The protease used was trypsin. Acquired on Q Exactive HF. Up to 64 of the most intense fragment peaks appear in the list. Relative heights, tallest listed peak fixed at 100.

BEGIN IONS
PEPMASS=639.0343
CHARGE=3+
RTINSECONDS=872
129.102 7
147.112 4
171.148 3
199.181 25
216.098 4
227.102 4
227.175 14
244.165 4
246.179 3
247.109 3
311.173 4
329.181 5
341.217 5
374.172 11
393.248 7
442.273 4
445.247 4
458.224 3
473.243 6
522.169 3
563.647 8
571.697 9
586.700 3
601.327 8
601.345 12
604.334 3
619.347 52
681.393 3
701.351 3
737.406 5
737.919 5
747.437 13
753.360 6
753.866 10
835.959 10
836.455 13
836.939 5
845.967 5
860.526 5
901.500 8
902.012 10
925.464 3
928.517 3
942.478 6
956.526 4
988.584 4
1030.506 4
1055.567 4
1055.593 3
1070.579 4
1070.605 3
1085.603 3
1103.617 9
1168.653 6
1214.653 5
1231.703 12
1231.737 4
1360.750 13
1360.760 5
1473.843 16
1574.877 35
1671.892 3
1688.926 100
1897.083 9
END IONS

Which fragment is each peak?
147.112 (y1+ +K), 246.179 (y2+ +V), 393.248 (y3+ +F), 619.347 (y5+ +PE), 747.437 (y6+ +K), 860.526 (y7+ +L), 988.584 (y8+ +Q), 1103.617 (y9+ +D), 1231.703 (y10+ +K), 1360.750 (y11+ +E), 1473.843 (y12+ +L), 737.406 (y12++), 1574.877 (y13+ +T), 1688.926 (y14+ +N), 563.647 (y14+++), 901.500 (y15++ +L), 227.175 (b2+ +LL), 341.217 (b3+ +N), 442.273 (b4+ +T), 1055.567 (b9+), 1168.653 (b10+ +L), 129.102 (y1-H2O+), 601.327 (y5-H2O+), 1085.603 (y9-H2O+), 1671.892 (y14-NH3+), 835.959 (y14-H2O++), 836.455 (y14-NH3++), 199.181 (a2+), 216.098 (internal NT), 227.102 (internal PE), 311.173 (internal LNT-H2O), 329.181 (internal LNT), 374.172 (internal PEF), 458.224 (internal NTLE)

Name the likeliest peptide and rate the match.
LLNTLEKDQLKPEFVK
Reliability: 99%